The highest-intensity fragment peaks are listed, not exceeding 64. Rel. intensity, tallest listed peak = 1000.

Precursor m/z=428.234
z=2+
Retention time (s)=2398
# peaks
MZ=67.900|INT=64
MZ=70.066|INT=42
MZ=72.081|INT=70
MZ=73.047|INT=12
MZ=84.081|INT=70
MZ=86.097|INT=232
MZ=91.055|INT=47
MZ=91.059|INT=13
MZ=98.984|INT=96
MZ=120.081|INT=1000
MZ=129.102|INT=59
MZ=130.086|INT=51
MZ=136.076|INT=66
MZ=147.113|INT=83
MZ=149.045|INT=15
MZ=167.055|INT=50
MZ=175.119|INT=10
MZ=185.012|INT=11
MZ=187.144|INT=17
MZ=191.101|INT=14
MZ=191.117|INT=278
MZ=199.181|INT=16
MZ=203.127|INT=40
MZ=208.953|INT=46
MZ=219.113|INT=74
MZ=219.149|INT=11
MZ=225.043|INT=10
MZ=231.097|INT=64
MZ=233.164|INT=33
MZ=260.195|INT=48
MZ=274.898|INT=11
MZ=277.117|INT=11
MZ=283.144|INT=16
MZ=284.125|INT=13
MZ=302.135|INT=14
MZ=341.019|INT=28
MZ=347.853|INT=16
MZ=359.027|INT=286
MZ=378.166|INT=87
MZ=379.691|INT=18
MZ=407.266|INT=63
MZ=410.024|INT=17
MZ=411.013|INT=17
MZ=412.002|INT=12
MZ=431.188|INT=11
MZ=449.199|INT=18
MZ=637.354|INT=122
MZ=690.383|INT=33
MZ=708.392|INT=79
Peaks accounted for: y1 at 147.113 | y2 at 260.195 | y3 at 407.266 | y5 at 637.354 | y6 at 708.392 | b2 at 219.113 | b4 at 449.199 | y1-H2O at 129.102 | y1-NH3 at 130.086 | y6-H2O at 690.383 | b4-H2O at 431.188 | a2 at 191.117 | int(TE) at 231.097 | int(EF) at 277.117 | int(ATE-H2O) at 284.125 | int(ATE) at 302.135 | int(TEF) at 378.166 | immonium K-NH3 at 84.081 | immonium L/I at 86.097 | immonium F at 120.081
Putative peptide: FATEFIK [secure, 99%]
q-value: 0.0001; Source protein: Protein SMY2 (SMY2, P32909); Location: 692-698; Taxon: Saccharomyces cerevisiae; Order not fixed by the main ion series: T3-E4

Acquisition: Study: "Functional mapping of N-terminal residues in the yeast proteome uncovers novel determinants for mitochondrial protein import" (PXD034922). Sample organism: Saccharomyces cerevisiae. Recorded for this sample: strain: BY4741; material: cells; genotype: ARD1-protein A tagged; treatment: bait Ard1p (NatA); extract: IgG affinity purification of translating ribosomes (sel-TRAP). Proteins were cut into peptides with trypsin. The spectra come from Q Exactive, and fragmentation was by HCD.